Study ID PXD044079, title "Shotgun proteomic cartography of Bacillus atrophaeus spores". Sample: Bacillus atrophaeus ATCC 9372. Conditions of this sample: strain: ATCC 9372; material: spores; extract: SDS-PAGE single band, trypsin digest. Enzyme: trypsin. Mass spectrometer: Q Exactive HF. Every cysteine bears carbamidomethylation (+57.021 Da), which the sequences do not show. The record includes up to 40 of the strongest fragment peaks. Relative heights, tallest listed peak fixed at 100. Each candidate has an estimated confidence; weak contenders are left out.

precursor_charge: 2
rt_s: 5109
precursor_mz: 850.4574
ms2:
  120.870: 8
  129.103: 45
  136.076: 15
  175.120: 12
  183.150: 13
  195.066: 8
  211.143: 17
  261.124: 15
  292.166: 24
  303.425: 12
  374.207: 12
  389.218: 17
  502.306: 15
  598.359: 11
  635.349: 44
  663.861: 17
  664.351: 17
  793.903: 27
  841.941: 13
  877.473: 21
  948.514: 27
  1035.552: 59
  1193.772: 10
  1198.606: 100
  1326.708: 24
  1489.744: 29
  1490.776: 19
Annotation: y1 175.120 | y5 635.349 | y7 877.473 | y8 948.514 | y9 1035.552 | y10 1198.606 | y11 1326.708 | y11^2 663.861 | y12 1489.744 | y13^2 793.903 | b2 211.143 | b3 374.207 | b4 502.306 | a2 183.150 | precursor-NH3^2 841.941 | internal PY 261.124 | internal YK 292.166 | internal PYK 389.218 | imm. Y 136.076
Sequence: LPYKYSALEPYISR
Probability: 99%
Modifications: none | Calculated mass: 1698.8981 Da | Mass error: +1.3 ppm | Backbone bonds with an ion: 9 of 13 | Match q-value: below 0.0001 | From protein: superoxide dismutase (BATR1942_08335, A0ABM5LXD3) | Species: Bacillus atrophaeus